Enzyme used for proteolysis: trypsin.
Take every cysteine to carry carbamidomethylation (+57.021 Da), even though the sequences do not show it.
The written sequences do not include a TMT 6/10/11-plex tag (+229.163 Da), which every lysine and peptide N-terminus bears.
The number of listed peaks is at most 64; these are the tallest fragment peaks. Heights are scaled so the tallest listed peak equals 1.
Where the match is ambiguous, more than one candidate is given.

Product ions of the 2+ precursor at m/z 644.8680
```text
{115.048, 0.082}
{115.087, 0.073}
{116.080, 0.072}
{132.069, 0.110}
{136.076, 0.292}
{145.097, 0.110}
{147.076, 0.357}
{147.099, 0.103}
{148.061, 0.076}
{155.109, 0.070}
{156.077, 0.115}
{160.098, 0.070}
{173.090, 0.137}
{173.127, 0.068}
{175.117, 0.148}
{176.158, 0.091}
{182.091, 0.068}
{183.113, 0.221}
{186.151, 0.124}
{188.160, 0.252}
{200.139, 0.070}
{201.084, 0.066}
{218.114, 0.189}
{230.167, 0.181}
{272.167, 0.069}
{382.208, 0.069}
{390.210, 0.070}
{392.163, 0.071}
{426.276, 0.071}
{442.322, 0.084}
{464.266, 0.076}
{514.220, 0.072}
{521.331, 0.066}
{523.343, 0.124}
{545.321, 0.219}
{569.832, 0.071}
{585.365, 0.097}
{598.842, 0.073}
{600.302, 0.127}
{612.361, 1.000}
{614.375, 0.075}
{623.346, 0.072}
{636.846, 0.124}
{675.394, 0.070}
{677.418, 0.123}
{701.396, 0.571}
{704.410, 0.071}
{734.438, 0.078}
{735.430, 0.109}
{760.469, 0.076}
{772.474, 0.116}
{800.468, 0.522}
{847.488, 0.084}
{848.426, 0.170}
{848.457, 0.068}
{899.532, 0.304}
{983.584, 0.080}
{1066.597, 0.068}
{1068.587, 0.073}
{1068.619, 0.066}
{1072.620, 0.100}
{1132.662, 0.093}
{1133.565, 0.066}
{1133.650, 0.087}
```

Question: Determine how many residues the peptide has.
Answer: Peptide length = 11 residues.

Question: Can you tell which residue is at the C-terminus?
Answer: Q, glutamine.

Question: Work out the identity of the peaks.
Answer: 147.076 -> y1 +Q; 218.114 -> y2 +A; 545.321 -> b3 +TVD; 701.396 -> b5 +VG; 800.468 -> b6 +V; 899.532 -> b7 +V; 201.084 -> y2-17; 772.474 -> a6; 230.167 -> tag ion

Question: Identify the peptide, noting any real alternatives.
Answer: {"TVDVGVVTAAQ": "99%"}

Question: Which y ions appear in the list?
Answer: y1 and y2.

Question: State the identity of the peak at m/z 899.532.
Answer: The annotation at m/z 899.532 is b7, which stands for the first 7 residues (TVDVGVV), charge 1+.